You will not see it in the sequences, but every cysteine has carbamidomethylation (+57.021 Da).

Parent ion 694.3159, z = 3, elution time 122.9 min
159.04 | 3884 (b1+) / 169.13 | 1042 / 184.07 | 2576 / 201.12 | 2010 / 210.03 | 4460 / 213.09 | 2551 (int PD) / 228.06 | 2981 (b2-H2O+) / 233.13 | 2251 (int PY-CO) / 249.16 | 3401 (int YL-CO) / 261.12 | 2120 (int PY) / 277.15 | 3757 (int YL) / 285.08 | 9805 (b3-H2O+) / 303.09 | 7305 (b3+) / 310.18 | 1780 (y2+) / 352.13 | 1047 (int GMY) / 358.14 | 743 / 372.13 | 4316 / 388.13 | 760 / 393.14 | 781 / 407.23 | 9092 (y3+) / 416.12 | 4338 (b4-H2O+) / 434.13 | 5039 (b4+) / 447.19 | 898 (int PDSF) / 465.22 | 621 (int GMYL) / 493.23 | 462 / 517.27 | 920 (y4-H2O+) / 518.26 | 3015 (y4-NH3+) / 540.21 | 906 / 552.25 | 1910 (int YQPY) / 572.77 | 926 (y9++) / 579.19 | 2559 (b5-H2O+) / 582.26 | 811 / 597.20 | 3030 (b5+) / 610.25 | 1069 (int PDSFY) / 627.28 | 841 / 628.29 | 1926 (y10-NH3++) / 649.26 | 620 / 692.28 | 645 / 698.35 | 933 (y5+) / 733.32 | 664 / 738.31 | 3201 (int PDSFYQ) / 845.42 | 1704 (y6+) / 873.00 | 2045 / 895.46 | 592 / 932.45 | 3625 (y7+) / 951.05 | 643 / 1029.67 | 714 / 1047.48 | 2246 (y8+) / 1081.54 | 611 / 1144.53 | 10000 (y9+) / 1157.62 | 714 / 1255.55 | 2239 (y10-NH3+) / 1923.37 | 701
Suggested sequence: [Carbamyl]-DSGMYLVQPDSFYQPYK - probable, 90%
Molecular formula: C95H133N21O30S; Theoretical neutral mass: 2079.9248 Da; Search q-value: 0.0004

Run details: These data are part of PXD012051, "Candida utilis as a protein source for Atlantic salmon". Sample: Salmo salar. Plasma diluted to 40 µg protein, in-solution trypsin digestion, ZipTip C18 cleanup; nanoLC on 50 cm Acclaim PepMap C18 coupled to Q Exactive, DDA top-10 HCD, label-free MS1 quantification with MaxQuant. Conditions of this sample: material: blood plasma. The proteins were cleaved with trypsin. The peptides were measured on Q Exactive.